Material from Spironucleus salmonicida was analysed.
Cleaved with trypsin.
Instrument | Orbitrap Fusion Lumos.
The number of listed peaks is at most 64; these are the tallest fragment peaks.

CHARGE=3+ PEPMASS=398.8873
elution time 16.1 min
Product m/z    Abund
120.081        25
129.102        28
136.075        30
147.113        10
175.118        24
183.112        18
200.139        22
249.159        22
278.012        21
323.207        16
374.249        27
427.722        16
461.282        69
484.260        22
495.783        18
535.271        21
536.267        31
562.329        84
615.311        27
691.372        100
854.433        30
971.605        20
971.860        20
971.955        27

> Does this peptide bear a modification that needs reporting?
Nope.

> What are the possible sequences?
QVLYETSAKR
Certainty: 99%

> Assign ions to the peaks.
* 136.08 = imm(Y)
* 175.12 = y1
* 200.14 = a2
* 323.21 = b3-H2O
* 374.25 = y3
* 427.72 = y7 2+
* 461.28 = y4
* 484.26 = y8 2+
* 562.33 = y5
* 615.31 = b5-H2O
* 691.37 = y6
* 854.43 = y7

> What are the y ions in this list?
y1, y3, y4, y5, y6, y7 and y8.